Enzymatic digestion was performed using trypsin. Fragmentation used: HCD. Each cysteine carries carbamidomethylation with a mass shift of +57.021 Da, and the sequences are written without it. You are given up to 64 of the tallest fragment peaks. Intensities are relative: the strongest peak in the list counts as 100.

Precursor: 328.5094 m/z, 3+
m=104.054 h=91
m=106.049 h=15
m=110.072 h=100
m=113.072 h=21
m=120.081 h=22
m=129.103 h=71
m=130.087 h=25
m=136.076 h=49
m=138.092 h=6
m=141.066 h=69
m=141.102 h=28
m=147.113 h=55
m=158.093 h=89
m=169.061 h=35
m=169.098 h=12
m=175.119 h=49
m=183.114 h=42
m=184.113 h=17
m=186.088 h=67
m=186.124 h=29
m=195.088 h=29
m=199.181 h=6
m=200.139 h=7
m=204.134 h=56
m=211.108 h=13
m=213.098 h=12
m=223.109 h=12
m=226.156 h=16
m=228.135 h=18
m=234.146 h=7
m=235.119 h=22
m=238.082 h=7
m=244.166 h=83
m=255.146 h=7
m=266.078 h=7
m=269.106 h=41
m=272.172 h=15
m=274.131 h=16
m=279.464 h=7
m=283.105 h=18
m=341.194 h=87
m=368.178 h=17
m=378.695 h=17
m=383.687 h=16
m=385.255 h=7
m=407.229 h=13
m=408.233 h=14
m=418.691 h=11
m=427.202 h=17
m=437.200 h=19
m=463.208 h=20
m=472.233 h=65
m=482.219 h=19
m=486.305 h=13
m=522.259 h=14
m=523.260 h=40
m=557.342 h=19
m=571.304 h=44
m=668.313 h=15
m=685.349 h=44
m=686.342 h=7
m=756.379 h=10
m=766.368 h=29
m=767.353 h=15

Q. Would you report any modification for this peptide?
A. The answer is no.

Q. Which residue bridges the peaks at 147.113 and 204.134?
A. Gap 57.021: glycine (G), residue mass 57.021.

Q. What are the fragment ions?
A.
147.113  y1 +K
204.134  y2 +G
341.194  y3 +H
472.233  y4 +M
571.304  y5 +V
685.349  y6 +N
756.379  y7 +A
378.695  y7(2+)
228.135  b2 +LN
129.103  y1-H2O
130.087  y1-NH3
186.124  y2-H2O
668.313  y6-NH3
427.202  y8-NH3(2+)
211.108  b2-NH3
200.139  a2
368.178  int. VMH
482.219  int. NVMH
104.054  Imm-M
110.072  Imm-H

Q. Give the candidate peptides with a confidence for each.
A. LNANVMHGK [secure, 99%]

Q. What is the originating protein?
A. E3 ubiquitin-protein ligase UBR4 (UBR4, Q5T4S7), residues 1580 to 1588.